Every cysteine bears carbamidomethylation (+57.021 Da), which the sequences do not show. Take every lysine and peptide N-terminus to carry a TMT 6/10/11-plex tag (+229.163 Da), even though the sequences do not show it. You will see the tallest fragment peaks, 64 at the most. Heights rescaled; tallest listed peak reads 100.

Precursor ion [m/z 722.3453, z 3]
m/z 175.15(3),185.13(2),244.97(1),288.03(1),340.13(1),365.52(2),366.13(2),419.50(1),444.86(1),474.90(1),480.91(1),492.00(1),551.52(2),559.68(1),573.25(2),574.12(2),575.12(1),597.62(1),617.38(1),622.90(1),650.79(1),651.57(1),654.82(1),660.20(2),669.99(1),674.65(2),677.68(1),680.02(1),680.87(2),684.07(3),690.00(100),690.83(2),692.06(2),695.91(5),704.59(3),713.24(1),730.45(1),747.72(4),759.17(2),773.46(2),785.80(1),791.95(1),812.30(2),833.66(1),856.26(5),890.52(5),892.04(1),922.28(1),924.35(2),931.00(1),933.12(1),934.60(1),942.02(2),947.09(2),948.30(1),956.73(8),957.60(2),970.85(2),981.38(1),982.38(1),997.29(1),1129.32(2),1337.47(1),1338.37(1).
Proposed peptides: {"SQERPGNFYVSSES(+79.97)IR": 0.60, "SQERPGNFYVSS(+79.97)ESIR": 0.30, "SQERPGNFYVS(+79.97)SESIR": 0.10}
The doubt is over which residue is modified.
From protein: Phosphoinositide 3-kinase adapter protein 1 (PIK3AP1, Q6ZUJ8)
Taxon: Homo sapiens
Annotation (first sequence): 175.15 -> y1 | 365.52 -> b4++ | 704.59 -> b10++ | 856.26 -> b13++ | 759.17 -> y7-H3PO4 | 890.52 -> b14-H3PO4++ | 947.09 -> b15-H3PO4++ | 690.00 -> p-H3PO4+++

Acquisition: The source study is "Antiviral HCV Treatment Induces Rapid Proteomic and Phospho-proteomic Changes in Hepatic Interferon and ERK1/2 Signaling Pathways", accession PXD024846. Origin (species): Homo sapiens. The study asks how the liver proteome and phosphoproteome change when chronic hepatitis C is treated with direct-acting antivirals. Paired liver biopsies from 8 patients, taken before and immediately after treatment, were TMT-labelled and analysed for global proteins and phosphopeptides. Sample conditions: material: liver biopsy; clinical group: chronic hepatitis C virus infection; treatment: before and after direct-acting antiviral therapy mixed in TMT plex. MS used: Orbitrap Fusion. MS2 resolution: low (0.5 m/z tolerance).